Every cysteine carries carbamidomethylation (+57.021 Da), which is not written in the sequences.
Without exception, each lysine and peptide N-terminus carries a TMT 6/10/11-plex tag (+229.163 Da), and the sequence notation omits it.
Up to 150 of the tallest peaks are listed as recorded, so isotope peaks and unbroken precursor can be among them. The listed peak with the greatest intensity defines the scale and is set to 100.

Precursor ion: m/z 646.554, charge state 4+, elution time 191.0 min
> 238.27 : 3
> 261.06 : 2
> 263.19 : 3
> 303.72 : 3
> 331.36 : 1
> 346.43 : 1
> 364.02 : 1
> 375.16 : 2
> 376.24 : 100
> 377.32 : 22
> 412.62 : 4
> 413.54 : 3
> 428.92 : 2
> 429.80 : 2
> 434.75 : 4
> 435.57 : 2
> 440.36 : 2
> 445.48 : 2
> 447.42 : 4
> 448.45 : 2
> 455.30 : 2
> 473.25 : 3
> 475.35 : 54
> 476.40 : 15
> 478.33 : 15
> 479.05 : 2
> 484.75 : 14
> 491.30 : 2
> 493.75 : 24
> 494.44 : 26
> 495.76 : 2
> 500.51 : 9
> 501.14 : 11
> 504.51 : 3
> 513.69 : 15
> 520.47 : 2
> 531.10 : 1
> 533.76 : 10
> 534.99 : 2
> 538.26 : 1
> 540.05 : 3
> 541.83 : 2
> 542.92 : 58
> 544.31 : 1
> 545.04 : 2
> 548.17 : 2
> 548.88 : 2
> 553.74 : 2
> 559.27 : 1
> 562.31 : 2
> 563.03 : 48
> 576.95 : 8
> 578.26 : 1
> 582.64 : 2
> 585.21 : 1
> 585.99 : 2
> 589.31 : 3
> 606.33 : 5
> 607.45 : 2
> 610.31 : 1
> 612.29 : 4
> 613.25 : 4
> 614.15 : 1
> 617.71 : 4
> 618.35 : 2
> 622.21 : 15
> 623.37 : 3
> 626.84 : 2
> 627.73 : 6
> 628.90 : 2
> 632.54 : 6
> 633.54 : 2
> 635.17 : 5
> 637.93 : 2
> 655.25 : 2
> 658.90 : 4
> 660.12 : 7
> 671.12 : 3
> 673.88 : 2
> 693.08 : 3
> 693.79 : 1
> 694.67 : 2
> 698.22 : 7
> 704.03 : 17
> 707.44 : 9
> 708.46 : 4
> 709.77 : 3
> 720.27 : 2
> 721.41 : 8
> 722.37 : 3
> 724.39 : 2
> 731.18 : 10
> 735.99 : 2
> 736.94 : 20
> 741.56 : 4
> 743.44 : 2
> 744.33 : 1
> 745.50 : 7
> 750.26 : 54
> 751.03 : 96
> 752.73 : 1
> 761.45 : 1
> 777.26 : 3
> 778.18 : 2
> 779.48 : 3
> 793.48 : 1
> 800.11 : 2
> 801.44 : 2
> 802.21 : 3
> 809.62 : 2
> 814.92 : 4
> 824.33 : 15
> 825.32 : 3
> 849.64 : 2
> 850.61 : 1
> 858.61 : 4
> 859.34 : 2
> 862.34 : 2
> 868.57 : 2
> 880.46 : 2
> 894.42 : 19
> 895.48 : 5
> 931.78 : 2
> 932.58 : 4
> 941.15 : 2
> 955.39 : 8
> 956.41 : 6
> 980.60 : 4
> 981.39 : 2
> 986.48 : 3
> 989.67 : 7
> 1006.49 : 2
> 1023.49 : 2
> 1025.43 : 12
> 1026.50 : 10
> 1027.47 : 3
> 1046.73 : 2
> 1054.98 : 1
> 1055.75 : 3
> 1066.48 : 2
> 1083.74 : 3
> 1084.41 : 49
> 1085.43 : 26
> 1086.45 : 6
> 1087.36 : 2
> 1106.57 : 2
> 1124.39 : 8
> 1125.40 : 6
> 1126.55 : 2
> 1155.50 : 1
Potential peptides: {"GASS(+79.97)PDMEPSYGGGLFDMVK": "favoured", "GAS(+79.97)SPDMEPSYGGGLFDMVK": "outside chance"}
Localization is not certain.
Organism: Mus musculus | Precursor neutral mass: 2582.187 Da
Fragment ions (best match): 376.24 is y1, 475.35 is y2, 606.33 is y3, 721.41 is y4, 750.26 is y12(2+), 814.92 is y13(2+), 612.29 is b4, 824.33 is b6, 955.39 is b7, 478.33 is b7(2+), 1084.41 is b8, 542.92 is b8(2+), 707.44 is b11-H2O(2+), 622.21 is prec-H3PO4(4+), 377.32 is y1 13C, 476.40 is y2 13C, 607.45 is y3 13C, 722.37 is y4 13C, 825.32 is b6 13C, 956.41 is b7 13C, 1085.43 is b8 13C

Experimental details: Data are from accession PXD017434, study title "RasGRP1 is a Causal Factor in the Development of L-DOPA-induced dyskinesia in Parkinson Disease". The analysed material came from Mus musculus. Experimental condition: material: striatum; treatment: L-DOPA; extract: phosphopeptide enrichment (Fe-NTA). The protease used was trypsin. The peptide ions were fragmented by CID; the mass spectrometer was Orbitrap Fusion. Fragment m/z values are accurate only to about 0.5.